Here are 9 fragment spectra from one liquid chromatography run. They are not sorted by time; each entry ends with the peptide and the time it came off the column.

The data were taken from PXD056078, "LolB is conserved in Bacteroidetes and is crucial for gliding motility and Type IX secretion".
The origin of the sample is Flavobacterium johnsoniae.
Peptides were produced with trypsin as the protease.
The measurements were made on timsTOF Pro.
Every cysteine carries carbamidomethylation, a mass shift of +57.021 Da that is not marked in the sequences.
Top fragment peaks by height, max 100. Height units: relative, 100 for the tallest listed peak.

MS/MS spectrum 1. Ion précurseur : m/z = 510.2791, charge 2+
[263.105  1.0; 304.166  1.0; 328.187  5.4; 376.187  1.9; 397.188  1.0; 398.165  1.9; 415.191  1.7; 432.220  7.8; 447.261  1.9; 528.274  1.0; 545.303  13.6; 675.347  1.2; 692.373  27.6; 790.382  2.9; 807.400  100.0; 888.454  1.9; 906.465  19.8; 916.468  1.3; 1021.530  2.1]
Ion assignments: 432.220 is y(3), 545.303 is y(4), 692.373 is y(5), 807.400 is y(6), 906.465 is y(7), 328.187 is b(3), 415.191 is y(3)-NH3, 528.274 is y(4)-NH3, 675.347 is y(5)-NH3, 888.454 is y(7)-H2O, 263.105 is internal DF, 376.187 is internal DFI
Ranking: {"LVDFIQER": "99%"}
Retention time: 33.7 min

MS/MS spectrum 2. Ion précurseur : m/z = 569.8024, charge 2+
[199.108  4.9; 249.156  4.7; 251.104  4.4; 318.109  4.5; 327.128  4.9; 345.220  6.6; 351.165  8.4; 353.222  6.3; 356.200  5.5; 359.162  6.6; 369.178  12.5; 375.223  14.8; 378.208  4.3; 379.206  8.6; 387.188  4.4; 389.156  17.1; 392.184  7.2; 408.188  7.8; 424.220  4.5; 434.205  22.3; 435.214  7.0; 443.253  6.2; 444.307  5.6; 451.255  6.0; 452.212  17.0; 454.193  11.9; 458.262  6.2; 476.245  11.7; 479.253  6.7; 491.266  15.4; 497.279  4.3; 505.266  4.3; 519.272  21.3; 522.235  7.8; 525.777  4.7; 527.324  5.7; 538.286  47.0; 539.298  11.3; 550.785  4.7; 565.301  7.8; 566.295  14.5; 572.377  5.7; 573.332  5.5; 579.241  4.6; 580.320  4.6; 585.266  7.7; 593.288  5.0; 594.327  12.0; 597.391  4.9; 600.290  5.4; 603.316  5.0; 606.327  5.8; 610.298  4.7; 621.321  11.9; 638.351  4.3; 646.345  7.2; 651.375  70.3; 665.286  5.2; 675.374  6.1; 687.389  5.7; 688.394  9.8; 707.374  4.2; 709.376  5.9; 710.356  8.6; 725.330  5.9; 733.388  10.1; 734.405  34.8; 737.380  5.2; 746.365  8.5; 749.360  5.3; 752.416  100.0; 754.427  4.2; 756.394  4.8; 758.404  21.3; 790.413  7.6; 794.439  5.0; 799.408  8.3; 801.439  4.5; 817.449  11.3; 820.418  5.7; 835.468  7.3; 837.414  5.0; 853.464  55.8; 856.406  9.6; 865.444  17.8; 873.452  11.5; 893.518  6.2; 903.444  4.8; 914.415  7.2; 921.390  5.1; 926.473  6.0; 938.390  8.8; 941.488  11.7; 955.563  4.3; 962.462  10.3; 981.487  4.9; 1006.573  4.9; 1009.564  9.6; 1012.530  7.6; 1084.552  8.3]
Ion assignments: 375.223 is y(3), 538.286 is y(4), 651.375 is y(5), 752.416 is y(6), 853.464 is y(7), 1009.564 is y(9), 387.188 is b(4), 734.405 is y(6)-H2O, 369.178 is b(4)-H2O, 746.365 is b(7)-H2O, 392.184 is internal YLD, 505.266 is internal LYLD
Ranking: {"EGVTTLYLDK": "99%"}
Retention time: 31.8 min

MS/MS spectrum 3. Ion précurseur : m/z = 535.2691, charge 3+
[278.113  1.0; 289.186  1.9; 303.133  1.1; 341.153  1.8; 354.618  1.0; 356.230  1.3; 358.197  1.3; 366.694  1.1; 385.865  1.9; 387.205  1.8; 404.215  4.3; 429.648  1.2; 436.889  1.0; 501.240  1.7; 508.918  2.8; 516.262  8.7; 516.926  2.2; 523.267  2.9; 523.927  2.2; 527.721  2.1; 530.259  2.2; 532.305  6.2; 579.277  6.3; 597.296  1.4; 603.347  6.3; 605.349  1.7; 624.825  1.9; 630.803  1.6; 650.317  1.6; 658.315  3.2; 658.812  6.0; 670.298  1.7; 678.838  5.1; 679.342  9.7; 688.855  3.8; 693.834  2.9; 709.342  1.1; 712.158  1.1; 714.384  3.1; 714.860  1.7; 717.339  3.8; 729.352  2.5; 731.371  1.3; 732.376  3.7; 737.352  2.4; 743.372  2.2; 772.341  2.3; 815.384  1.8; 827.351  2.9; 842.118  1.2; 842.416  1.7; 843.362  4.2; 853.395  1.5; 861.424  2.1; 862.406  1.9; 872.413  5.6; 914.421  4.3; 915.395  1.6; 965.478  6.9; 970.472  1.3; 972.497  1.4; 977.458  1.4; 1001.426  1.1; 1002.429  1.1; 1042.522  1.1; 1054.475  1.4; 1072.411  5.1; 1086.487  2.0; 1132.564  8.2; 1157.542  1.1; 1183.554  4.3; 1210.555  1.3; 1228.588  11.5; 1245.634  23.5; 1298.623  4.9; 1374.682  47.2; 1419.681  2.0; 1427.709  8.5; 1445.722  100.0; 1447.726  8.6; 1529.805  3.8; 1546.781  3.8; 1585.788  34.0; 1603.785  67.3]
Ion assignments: 289.186 is y(3), 404.215 is y(4), 532.305 is y(5), 603.347 is y(6), 732.376 is y(7), 366.694 is y(7)^2, 861.424 is y(8), 1132.564 is y(10), 1245.634 is y(11), 1374.682 is y(12), 1445.722 is y(13), 1546.781 is y(14), 516.262 is y(14)^3, 743.372 is b(7), 872.413 is b(8), 501.240 is b(9)^2, 658.315 is b(12)^2, 693.834 is b(13)^2, 729.352 is b(14)^2, 714.384 is y(7)-H2O, 678.838 is y(12)-H2O^2, 679.342 is y(12)-NH3^2, 1427.709 is y(13)-H2O, 714.860 is y(13)-NH3^2, 1054.475 is b(10)-H2O, 1183.554 is b(11)-NH3, 1603.785 is parent
Ranking: {"GTAEIRDEEAKDAAK": "99%"}
Retention time: 11.0 min

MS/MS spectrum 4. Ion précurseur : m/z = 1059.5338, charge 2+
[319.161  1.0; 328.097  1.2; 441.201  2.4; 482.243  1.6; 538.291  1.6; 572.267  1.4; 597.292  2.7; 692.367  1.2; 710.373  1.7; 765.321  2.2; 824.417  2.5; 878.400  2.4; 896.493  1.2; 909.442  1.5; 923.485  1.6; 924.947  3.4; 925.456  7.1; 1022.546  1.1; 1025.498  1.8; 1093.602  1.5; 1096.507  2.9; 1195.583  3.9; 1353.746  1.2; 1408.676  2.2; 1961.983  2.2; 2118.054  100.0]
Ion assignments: 765.321 is y(6), 878.400 is y(7), 1096.507 is y(9), 1195.583 is y(10), 1408.676 is y(13), 924.947 is y(17)^2, 1961.983 is y(18), 597.292 is b(6), 710.373 is b(7), 824.417 is b(9), 923.485 is b(10), 1022.546 is b(11), 1093.602 is b(12), 1353.746 is b(14), 692.367 is b(7)-H2O, 2118.054 is parent, 441.201 is internal LPDD, 925.456 is y(17)^2 M+1
Ranking: {"VGLPDDIGGVVAFLCTEEAR": "99%"}
Retention time: 59.7 min

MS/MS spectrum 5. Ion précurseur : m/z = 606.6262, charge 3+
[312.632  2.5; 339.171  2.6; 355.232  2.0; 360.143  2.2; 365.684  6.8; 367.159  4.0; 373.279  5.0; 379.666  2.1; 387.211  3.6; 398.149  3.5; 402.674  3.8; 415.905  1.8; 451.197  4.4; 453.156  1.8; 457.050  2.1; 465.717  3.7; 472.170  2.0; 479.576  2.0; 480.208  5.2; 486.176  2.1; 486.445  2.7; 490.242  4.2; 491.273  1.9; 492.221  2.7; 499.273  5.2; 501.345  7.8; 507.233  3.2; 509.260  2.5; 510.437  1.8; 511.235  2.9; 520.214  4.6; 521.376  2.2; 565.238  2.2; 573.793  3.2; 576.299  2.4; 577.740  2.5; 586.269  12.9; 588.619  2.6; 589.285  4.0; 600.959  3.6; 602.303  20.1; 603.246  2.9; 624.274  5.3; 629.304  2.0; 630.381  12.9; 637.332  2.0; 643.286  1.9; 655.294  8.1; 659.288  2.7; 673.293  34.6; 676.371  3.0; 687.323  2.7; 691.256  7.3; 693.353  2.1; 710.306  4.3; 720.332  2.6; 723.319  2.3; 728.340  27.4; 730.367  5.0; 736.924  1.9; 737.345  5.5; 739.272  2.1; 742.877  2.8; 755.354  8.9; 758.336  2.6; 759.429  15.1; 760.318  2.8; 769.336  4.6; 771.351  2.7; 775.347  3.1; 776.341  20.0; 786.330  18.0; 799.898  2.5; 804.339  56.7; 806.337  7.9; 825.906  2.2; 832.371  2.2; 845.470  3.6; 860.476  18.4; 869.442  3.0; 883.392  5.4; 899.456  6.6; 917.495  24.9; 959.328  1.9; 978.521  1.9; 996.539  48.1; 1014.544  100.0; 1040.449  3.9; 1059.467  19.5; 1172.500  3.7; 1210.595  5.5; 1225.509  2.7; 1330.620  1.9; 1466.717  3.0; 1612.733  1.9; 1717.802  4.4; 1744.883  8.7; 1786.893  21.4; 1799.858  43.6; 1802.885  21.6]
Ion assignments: 373.279 is y(3), 501.345 is y(4), 630.381 is y(5), 759.429 is y(6), 860.476 is y(7), 917.495 is y(8), 1014.544 is y(9), 586.269 is b(5), 673.293 is b(6), 804.339 is b(7), 402.674 is b(7)^2, 451.197 is b(8)^2, 1059.467 is b(10), 996.539 is y(9)-H2O, 499.273 is y(9)-NH3^2, 1330.620 is y(12)-NH3, 1466.717 is y(13)-H2O, 655.294 is b(6)-H2O, 786.330 is b(7)-H2O, 883.392 is b(8)-H2O, 776.341 is a(7), 600.959 is parent-NH3^3, 360.143 is internal TEE
Ranking: {"GLYHDSMPGTEEQLLK": "99%"}
Retention time: 32.2 min

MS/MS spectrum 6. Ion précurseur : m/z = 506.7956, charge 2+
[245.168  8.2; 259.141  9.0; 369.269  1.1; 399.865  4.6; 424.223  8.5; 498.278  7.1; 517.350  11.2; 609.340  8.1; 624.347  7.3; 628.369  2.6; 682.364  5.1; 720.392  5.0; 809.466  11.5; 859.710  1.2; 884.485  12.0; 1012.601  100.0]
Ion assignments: 624.347 is y(5), 884.485 is y(7), 517.350 is b(4), 809.466 is b(6), 720.392 is y(6)-NH3, 259.141 is b(2)-NH3, 498.278 is parent-NH3^2
Ranking: {"KFIKEYGK": "98%"}
Retention time: 11.3 min

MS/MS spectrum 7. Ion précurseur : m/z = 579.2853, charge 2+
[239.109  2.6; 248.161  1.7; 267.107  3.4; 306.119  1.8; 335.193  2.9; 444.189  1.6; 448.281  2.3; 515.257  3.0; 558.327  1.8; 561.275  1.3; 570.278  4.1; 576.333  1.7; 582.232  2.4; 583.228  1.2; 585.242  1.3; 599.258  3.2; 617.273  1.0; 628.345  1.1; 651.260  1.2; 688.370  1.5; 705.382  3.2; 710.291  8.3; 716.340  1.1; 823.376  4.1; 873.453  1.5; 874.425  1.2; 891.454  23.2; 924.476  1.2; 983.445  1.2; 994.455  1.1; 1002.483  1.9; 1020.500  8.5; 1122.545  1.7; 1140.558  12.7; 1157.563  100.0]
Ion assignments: 248.161 is y(2), 335.193 is y(3), 448.281 is y(4), 576.333 is y(5), 705.382 is y(6), 891.454 is y(7), 1020.500 is y(8), 267.107 is b(2), 582.232 is b(4), 710.291 is b(5), 823.376 is b(6), 558.327 is y(5)-H2O, 873.453 is y(7)-H2O, 874.425 is y(7)-NH3, 1002.483 is y(8)-H2O, 570.278 is parent-H2O^2, 1157.563 is parent, 444.189 is internal WEQ
Ranking: {"HEWEQLSTK": "99%"}
Retention time: 18.5 min

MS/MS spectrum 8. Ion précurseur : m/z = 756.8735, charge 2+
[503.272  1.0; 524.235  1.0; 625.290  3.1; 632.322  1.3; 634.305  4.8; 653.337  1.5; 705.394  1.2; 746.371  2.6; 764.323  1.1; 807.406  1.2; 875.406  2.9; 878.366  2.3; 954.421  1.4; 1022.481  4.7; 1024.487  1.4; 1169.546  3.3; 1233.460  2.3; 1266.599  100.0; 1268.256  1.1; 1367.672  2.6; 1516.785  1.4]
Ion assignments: 632.322 is y(5), 746.371 is y(6), 875.406 is y(7), 1022.481 is y(8), 1169.546 is y(9), 1266.599 is y(10), 625.290 is y(10)-NH3^2, 764.323 is internal PFFENE
Ranking: {"FVPFFENENIEK": "99%"}
Retention time: 43.9 min

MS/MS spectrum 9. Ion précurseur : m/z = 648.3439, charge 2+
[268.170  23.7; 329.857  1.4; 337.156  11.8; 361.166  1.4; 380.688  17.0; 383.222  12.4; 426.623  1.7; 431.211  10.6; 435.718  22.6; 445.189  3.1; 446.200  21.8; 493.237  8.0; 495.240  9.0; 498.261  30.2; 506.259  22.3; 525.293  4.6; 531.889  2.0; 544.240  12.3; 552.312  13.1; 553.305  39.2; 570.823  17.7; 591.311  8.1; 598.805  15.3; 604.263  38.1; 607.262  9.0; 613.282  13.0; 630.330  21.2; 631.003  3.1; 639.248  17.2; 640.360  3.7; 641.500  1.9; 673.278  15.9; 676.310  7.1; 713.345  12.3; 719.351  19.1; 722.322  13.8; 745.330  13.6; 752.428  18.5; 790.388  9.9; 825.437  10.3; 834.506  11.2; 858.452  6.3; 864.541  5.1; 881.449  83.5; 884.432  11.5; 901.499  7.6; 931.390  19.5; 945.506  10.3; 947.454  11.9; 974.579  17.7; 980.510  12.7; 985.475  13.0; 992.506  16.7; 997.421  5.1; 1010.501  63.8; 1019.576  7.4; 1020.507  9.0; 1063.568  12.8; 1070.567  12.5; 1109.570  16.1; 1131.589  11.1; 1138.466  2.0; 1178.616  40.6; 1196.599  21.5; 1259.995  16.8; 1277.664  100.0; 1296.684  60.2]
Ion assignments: 552.312 is y(4), 752.428 is y(6), 881.449 is y(7), 1010.501 is y(8), 1109.570 is y(9), 1196.599 is y(10), 598.805 is y(10)^2, 1020.507 is b(9), 992.506 is y(8)-H2O, 1178.616 is y(10)-H2O, 268.170 is b(3)-H2O, 445.189 is internal SVEE
Ranking: {"VSVEEISYIEK": "99%"}
Retention time: 34.1 min